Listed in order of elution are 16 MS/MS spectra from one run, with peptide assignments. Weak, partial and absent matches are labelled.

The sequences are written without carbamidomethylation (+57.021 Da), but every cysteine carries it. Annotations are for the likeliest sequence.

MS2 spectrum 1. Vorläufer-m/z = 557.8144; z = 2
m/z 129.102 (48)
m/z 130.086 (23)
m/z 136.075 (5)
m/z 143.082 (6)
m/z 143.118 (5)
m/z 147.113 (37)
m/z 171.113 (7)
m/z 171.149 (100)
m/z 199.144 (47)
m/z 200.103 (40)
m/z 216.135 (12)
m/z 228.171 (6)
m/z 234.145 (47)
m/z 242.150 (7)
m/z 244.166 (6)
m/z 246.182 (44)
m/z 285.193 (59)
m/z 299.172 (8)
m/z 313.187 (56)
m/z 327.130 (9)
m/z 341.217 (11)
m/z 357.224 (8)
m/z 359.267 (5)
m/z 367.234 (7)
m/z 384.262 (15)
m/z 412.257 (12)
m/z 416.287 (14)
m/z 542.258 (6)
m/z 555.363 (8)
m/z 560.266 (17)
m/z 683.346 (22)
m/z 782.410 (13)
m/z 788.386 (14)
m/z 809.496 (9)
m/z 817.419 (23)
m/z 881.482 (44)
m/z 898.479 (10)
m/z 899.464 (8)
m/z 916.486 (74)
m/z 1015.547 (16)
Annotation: y1-H2O at 129.102, y1-NH3 at 130.086, y1 at 147.113, a2 at 171.149, b2 at 199.144, y2-H2O at 216.135, y2 at 234.145, internal PGGD at 327.130, internal VTR at 357.224, y6-H2O at 542.258, b5 at 555.363, y6 at 560.266, y8 at 817.419, b9 at 881.482, y9-H2O at 898.479, y9-NH3 at 899.464, y9 at 916.486, y10 at 1015.547
Sequence: VVVTRPGGDSK, 99%
Mods: none
Share of listed intensity explained: 59%
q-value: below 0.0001
Protein's organism: Proteus mirabilis

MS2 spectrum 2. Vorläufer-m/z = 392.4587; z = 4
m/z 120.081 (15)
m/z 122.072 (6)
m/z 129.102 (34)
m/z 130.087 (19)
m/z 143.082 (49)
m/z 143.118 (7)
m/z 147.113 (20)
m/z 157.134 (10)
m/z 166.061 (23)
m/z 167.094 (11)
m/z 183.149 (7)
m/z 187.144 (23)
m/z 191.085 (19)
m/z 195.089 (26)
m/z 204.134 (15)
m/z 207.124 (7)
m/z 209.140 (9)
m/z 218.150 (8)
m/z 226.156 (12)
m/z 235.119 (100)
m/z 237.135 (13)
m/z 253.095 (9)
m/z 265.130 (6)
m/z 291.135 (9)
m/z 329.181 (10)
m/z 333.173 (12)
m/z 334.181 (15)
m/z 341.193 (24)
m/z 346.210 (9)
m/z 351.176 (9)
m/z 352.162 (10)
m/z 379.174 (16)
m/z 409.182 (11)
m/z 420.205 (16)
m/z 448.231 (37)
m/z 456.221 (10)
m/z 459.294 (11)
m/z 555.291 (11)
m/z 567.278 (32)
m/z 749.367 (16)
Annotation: y1-H2O at 129.102, y1-NH3 at 130.087, y1 at 147.113, y2 at 204.134, a2 at 207.124, b2 at 235.119, internal GTIG at 329.181, y3 at 341.193, internal HVN at 351.176, internal HVD at 352.162, internal GHVD at 409.182, b4 at 448.231, y4 at 456.221, y5 at 555.291, y7 at 749.367
Sequence: PHVNVGTIGHVDHGK, 90%
Mods: none
Share of listed intensity explained: 47%

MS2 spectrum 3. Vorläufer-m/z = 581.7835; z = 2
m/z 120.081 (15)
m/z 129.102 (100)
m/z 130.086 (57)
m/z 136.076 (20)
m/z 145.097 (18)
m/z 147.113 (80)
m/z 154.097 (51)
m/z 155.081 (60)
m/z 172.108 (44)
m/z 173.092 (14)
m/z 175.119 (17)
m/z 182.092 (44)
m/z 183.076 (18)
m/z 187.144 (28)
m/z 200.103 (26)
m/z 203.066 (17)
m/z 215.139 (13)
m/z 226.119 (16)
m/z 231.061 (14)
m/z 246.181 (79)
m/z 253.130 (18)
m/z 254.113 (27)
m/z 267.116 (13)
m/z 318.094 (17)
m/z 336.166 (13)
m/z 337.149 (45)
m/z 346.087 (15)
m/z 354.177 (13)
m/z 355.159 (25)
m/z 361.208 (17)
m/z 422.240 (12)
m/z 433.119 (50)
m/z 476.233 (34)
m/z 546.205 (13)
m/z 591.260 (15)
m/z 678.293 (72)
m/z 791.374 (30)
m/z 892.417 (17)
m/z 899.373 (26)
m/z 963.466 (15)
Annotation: y1-H2O at 129.102, y1-NH3 at 130.086, y1 at 147.113, y4 at 476.233, y5 at 591.260
Sequence: KAGSIDDEEAK, 90%
Mods: none
Share of listed intensity explained: 23%
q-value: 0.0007
Protein's organism: Candida albicans

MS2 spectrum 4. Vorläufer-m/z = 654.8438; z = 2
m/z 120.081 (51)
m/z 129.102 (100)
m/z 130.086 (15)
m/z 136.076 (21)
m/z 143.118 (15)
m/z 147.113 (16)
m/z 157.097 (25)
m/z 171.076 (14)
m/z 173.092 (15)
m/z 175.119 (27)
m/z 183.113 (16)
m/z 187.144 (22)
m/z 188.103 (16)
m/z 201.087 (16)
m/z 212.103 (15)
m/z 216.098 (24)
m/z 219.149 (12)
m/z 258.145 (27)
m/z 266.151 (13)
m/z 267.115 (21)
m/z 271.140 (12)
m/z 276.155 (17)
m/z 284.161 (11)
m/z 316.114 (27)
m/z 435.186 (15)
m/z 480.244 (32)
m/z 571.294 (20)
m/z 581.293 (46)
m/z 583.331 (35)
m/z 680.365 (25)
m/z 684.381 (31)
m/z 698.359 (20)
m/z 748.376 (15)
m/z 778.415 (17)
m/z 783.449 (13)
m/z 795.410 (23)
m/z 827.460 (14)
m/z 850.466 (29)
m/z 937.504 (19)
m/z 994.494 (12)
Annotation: immonium F at 120.081, a2 at 129.102, y1-NH3 at 130.086, y1 at 147.113, b2 at 157.097, internal NT-CO at 188.103, internal NT at 216.098, y2-H2O at 258.145, b3 at 271.140, y2 at 276.155, internal TGFE at 435.186, y4 at 480.244, y5 at 581.293, y6 at 680.365, y8 at 850.466, y9 at 937.504
Sequence: GVNTSGLVTGFEK, 99%
Mods: none
Share of listed intensity explained: 51%
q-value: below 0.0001
Protein's organism: Proteus mirabilis

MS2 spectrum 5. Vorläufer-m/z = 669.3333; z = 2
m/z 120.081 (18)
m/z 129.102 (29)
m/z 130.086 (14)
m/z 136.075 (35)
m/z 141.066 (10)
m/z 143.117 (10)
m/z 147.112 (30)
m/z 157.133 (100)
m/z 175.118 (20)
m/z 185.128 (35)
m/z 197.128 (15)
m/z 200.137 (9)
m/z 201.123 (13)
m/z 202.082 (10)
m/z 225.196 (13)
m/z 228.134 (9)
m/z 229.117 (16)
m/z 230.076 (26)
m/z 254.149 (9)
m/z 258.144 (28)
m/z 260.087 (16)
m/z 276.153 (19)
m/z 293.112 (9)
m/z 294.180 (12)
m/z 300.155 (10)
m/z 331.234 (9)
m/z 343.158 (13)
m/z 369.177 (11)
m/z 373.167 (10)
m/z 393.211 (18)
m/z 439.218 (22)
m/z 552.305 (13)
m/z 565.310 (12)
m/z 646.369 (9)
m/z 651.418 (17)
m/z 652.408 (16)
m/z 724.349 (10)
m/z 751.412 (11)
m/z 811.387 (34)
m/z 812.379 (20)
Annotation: y1-H2O at 129.102, y1-NH3 at 130.086, immonium Y at 136.075, y1 at 147.112, a2 at 157.133, b2 at 185.128, internal NL-CO at 200.137, internal LS at 201.123, internal DN-CO at 202.082, internal NL at 228.134, internal LD at 229.117, internal DN at 230.076, y2-H2O at 258.144, internal SGD at 260.087, y2 at 276.153, internal YE at 293.112, b3 at 300.155, internal LDN at 343.158, y3 at 439.218, y4 at 552.305, y6 at 724.349, y7 at 811.387
Sequence: ALDNLSGDLYEK, 99%
Mods: none
Share of listed intensity explained: 68%
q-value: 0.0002
Protein's organism: Proteus mirabilis

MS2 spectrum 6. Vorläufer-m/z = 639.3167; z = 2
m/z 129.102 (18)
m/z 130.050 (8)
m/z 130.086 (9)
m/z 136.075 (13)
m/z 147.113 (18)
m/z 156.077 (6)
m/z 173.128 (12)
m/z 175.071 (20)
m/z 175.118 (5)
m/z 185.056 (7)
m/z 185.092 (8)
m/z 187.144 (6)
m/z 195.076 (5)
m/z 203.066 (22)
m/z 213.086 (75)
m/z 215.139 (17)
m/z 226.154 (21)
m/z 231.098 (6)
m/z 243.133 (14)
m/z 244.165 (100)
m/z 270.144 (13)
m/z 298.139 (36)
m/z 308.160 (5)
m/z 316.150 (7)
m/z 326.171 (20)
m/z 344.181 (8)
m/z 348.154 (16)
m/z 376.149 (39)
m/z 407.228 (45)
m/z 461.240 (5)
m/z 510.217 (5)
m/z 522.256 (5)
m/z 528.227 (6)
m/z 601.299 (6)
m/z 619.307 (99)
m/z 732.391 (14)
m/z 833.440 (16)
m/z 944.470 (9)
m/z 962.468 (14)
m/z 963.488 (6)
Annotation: y1-H2O at 129.102, y1-NH3 at 130.086, immonium Y at 136.075, y1 at 147.113, a2 at 175.071, b2-H2O at 185.056, internal PD-CO at 185.092, internal TI-CO at 187.144, b2 at 203.066, internal PD at 213.086, internal TI at 215.139, y2-H2O at 226.154, internal ET at 231.098, internal IE at 243.133, y2 at 244.165, b3-H2O at 298.139, b3 at 316.150, internal IPD at 326.171, internal IET at 344.181, internal PDY at 376.149, y3 at 407.228, y4 at 522.256, b5-H2O at 528.227, y5-H2O at 601.299, y5 at 619.307, y6 at 732.391, y7 at 833.440, y8-H2O at 944.470
Sequence: DSIETIPDYPK, 99%
Mods: none
Share of listed intensity explained: 87%
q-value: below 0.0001
Protein's organism: Proteus mirabilis

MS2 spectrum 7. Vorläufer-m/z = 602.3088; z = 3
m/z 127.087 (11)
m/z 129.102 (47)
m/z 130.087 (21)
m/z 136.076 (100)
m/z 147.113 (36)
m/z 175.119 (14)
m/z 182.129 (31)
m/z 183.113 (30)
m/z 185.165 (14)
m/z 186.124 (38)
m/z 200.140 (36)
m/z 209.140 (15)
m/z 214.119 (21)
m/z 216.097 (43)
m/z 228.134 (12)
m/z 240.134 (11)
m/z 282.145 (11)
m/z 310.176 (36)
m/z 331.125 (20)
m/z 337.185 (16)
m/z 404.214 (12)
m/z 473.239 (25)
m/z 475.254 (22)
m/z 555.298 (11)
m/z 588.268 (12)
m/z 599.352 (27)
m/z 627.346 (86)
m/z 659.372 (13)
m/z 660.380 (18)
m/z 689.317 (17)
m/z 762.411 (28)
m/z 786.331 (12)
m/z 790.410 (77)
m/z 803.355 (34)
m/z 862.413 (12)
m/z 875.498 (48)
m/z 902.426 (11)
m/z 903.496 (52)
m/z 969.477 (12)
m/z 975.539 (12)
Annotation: y1-H2O at 129.102, y1-NH3 at 130.087, immonium Y at 136.076, y1 at 147.113, a2 at 185.165, internal VN-CO at 186.124, internal VN at 214.119, internal NT at 216.097, y2 at 310.176, internal NTD at 331.125, y3 at 473.239, y4 at 588.268, a5 at 599.352, b5 at 627.346, y5 at 689.317, a6 at 762.411, y6-NH3 at 786.331, b6 at 790.410, y6 at 803.355, a7 at 875.498, y7 at 902.426, b7 at 903.496
Sequence: VLREEYLVNTDYYK, 99%
Mods: none
Share of listed intensity explained: 73%
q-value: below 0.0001
Protein's organism: Proteus mirabilis

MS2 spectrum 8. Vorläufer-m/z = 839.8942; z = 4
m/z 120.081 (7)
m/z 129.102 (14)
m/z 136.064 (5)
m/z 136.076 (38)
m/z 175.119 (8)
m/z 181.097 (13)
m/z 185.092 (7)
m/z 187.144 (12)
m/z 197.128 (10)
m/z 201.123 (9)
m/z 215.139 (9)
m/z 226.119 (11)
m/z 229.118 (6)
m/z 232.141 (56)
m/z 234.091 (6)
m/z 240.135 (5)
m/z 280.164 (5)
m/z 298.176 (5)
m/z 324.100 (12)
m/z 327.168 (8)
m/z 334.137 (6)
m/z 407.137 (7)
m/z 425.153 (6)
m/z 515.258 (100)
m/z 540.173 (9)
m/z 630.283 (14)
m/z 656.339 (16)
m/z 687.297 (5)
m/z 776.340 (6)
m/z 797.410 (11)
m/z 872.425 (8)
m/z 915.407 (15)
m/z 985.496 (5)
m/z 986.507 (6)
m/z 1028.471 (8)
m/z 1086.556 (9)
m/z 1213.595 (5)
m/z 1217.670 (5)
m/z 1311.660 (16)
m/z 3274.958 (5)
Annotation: immonium Y at 136.076, y1 at 175.119, internal IT-CO at 187.144, internal IT-H2O at 197.128, a2 at 201.123, internal IT at 215.139, internal PQ at 226.119, b2 at 229.118, y2 at 232.141, internal YC at 324.100, internal PQT at 327.168, internal YCT-H2O at 407.137, internal YCT at 425.153, y5 at 515.258, internal CTYD at 540.173, y6 at 630.283, y12 2+ at 656.339, y8 at 872.425, b8 at 915.407, y9 at 985.496, y10 at 1086.556, y12 at 1311.660
Sequence: VEKDEQGEITTIYCTYDPQTLNKDPADGR, 90%
Mods: only the fixed ones
Share of listed intensity explained: 76%
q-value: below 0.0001
Protein's organism: Proteus mirabilis

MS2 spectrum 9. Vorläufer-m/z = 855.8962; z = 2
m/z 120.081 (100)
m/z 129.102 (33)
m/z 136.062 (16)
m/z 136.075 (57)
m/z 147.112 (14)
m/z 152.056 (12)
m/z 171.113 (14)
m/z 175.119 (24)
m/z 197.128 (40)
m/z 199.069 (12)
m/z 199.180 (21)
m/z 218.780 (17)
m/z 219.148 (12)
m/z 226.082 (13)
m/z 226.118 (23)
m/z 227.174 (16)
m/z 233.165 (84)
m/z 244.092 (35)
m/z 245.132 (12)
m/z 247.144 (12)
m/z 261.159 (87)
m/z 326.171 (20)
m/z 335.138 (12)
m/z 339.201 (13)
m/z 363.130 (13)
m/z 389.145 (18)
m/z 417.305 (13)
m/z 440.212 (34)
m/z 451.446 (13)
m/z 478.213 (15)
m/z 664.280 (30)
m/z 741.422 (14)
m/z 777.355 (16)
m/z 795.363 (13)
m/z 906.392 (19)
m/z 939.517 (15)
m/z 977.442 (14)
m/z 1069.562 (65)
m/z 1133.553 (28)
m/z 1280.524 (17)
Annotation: immonium F at 120.081, y1-H2O at 129.102, y1 at 147.112, a2 at 233.165, internal AGD at 244.092, b2 at 261.159, y4 at 478.213, y6 at 664.280, y7 at 777.355, y8 at 906.392, y9 at 977.442, y12 at 1280.524
Sequence: IFVAGDMAELGEDSEK, 99%
Mods: none
Share of listed intensity explained: 45%
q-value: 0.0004
Protein's organism: Proteus mirabilis

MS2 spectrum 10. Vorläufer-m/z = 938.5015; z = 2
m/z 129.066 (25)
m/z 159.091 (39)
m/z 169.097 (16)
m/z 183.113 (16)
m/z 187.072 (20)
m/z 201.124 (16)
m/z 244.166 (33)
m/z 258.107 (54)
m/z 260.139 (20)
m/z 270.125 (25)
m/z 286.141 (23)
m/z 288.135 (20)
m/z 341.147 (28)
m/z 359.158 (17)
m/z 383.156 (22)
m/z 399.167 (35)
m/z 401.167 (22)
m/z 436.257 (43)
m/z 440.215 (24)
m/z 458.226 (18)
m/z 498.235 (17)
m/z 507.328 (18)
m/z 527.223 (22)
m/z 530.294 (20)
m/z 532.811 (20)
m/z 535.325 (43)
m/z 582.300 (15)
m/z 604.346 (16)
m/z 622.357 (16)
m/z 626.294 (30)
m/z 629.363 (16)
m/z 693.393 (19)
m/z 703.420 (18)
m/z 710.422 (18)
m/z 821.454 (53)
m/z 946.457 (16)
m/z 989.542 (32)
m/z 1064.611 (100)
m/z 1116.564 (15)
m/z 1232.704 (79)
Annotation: b2 at 129.066, immonium W at 159.091, internal PA at 169.097, internal VT-H2O at 183.113, internal GE at 187.072, internal VT at 201.124, y2 at 244.166, b3 at 258.107, internal TW-CO at 260.139, internal TW-H2O at 270.125, internal GEV at 286.141, internal TW at 288.135, internal PPIQ at 436.257, b5-H2O at 440.215, b5 at 458.226, y5 at 530.294, y10 2+ at 532.811, internal PPIQV at 535.325, internal PAPPIQ at 604.346, internal PPIQVS at 622.357, b6-H2O at 626.294, y6 at 629.363, y10 at 1064.611, y12 at 1232.704
Sequence: AGEVTWPAPPIQVSAQPK, 90%
Mods: none
Share of listed intensity explained: 67%
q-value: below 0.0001
Protein's organism: Proteus mirabilis

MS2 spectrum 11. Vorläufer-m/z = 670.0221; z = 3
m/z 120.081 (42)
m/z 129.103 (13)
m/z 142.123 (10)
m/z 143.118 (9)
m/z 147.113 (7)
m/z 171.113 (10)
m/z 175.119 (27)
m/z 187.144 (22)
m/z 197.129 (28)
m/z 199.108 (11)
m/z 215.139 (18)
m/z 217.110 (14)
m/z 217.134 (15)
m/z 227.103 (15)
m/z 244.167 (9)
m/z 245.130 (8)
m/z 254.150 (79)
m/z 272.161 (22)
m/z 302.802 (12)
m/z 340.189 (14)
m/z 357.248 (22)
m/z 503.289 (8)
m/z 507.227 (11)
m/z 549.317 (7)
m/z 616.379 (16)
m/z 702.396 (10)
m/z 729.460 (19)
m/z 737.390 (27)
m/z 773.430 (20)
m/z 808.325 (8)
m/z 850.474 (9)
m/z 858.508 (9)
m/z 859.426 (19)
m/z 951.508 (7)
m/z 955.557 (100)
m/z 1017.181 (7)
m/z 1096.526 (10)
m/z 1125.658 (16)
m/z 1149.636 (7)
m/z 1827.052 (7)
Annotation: immonium F at 120.081, y1 at 175.119, y4 at 549.317, y6 at 737.390, y7 at 850.474, b8 at 859.426, y8 at 951.508, y10 at 1149.636
Sequence: KPSLGNFDPTTLSTNFLR, 90%
Mods: none
Share of listed intensity explained: 20%
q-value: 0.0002
Protein's organism: Proteus mirabilis

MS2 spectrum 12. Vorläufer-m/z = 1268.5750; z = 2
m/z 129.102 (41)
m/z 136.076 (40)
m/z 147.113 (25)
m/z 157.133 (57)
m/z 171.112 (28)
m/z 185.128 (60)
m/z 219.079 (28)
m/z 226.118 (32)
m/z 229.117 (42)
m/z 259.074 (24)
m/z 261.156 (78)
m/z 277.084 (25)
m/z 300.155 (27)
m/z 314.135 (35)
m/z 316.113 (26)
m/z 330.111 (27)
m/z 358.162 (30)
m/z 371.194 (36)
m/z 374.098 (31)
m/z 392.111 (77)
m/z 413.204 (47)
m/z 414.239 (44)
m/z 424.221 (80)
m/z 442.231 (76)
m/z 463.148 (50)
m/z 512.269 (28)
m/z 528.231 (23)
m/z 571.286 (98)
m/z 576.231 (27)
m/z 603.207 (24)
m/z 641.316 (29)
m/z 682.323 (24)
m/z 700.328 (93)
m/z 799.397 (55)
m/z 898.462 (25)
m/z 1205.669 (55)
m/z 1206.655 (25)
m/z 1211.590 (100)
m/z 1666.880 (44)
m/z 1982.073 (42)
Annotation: y1-H2O at 129.102, immonium Y at 136.076, y1 at 147.113, a2 at 157.133, b2 at 185.128, internal M(ox)A at 219.079, internal ID at 229.117, internal EM(ox)-H2O at 259.074, y2 at 261.156, internal EM(ox) at 277.084, internal PSE at 314.135, internal IDE at 358.162, internal DEM(ox) at 392.111, internal PSEV at 413.204, y3 at 424.221, internal DEM(ox)A at 463.148, internal PSEVV at 512.269, y4 at 571.286, internal PSEVVE at 641.316, y5-H2O at 682.323, y5 at 700.328, y6 at 799.397, y7 at 898.462, y10 at 1211.590
Sequence: ALIDEM(ox)ASAYEDPSEVVEFYNK, 90%
Mods: oxidation on M6
Share of listed intensity explained: 68%
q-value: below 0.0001
Protein's organism: Proteus mirabilis
Likely interfering peptide: GIEAAIPFAPLHNPAHLIGIEEAR (2+), giving b2 at 171.112, b3 at 300.155, b4 at 371.194, b5 at 442.231, y11 at 1205.669

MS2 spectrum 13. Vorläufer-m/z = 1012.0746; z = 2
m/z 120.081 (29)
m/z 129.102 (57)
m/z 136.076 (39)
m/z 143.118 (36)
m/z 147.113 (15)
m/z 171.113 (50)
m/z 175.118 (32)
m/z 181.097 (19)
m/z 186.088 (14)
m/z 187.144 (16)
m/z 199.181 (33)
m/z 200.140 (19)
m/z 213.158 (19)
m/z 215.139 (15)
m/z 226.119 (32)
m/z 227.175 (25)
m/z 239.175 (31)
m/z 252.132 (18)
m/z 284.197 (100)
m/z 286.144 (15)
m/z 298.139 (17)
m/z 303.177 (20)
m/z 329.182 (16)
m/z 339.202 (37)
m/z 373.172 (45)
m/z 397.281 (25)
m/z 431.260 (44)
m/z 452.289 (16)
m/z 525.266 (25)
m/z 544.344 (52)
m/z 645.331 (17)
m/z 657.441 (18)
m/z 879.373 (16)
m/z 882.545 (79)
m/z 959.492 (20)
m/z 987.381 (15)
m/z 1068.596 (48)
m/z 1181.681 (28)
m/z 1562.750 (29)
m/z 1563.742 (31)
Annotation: y1-H2O at 129.102, a2 at 143.118, y1 at 147.113, b2 at 171.113, internal ASGL at 329.182, internal PQI at 339.202, internal SGLD at 373.172, y4 at 431.260, internal PQIL at 452.289, b6-H2O at 525.266, y5 at 544.344, y6 at 657.441, y8 at 882.545, y10 at 1068.596, y11 at 1181.681
Sequence: VASGLDSLVLGEPQILGQVK, 90%
Mods: none
Share of listed intensity explained: 47%
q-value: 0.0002
Protein's organism: Proteus mirabilis
Likely interfering peptide: GLILIADNYEQLKPYIDDNALTQEQR (3+), giving y1 at 175.118, b3 at 284.197, y2 at 303.177, b4 at 397.281, y8 at 959.492, y13 at 1562.750

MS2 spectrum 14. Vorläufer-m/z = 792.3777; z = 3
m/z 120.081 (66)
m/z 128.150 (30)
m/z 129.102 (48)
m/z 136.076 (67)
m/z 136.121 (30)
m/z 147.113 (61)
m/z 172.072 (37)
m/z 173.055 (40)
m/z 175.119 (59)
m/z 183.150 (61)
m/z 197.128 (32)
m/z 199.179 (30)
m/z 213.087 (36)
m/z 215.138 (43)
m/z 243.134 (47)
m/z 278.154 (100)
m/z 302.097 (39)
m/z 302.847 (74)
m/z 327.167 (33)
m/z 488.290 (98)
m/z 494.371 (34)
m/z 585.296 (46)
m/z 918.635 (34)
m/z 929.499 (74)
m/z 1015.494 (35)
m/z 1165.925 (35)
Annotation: y1-H2O at 129.102, y1 at 147.113, a2 at 215.138, b2 at 243.134, y2 at 278.154, y4 at 488.290, y8 at 1015.494
Sequence: IEAGDVLVTDMTDPDWEPIMK, 90%
Mods: none
Share of listed intensity explained: 34%
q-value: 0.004
Protein's organism: Proteus mirabilis

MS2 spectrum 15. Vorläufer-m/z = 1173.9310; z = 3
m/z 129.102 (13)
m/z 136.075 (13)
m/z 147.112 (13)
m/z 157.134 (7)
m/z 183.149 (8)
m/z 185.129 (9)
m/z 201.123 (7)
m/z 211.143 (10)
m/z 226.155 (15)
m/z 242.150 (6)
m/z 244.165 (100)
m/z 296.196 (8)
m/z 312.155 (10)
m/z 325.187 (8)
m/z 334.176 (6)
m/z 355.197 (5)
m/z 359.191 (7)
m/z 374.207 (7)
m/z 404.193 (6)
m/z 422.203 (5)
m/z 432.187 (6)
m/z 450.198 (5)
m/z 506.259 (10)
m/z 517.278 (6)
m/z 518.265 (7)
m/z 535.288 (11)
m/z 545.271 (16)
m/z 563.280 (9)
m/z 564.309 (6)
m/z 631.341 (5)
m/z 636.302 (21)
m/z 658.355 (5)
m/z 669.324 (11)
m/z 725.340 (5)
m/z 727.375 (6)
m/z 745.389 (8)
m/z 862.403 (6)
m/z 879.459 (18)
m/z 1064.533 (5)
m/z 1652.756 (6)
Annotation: y1-H2O at 129.102, immonium Y at 136.075, y1 at 147.112, a2 at 157.134, internal LP-CO at 183.149, b2 at 185.129, internal LS at 201.123, internal LP at 211.143, y2-H2O at 226.155, b3 at 242.150, y2 at 244.165, internal PVD at 312.155, b4-H2O at 325.187, internal GYL at 334.176, y3 at 359.191, internal PLY at 374.207, internal FAAN at 404.193, y4 at 506.259, a6 at 535.288, b6-H2O at 545.271, b6 at 563.280, internal PLYFD at 636.302, b7-H2O at 658.355, y5 at 669.324, b8-H2O at 745.389, y7 at 879.459, y9 at 1064.533
Sequence: LAGTGYLSILPVDQGVEHSAAASFAANPLYFDPK, 90%
Mods: none
Share of listed intensity explained: 82%
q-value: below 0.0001
Protein's organism: Proteus mirabilis

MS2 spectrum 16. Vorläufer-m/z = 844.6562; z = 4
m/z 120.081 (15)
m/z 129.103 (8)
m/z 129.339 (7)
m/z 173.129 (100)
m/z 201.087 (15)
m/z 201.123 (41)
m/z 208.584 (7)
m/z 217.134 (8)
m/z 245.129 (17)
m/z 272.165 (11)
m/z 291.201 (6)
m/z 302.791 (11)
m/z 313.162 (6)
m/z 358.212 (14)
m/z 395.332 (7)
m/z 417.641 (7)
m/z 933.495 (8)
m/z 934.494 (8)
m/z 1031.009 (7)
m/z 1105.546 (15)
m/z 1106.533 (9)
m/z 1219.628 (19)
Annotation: immonium F at 120.081, a2 at 173.129, internal AE at 201.087, b2 at 201.123, b3 at 272.165, y8 at 933.495, y8 iso1 at 934.494, y10 at 1105.546
Sequence: SLAESFATHFTAELDNANITHGDVSWFAAPR, 60%

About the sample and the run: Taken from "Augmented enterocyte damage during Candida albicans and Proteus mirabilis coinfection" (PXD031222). The study's record names Candida albicans and Proteus mirabilis HI4320. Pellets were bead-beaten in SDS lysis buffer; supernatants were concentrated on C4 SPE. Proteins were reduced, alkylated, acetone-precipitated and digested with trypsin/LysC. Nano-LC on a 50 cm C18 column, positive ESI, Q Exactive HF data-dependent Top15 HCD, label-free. Sample conditions: strain: HI4320; medium: KBM cell culture medium; treatment: none (unconditioned medium); time: 5 h. The digestion used trypsin. MS instrument: Q Exactive HF.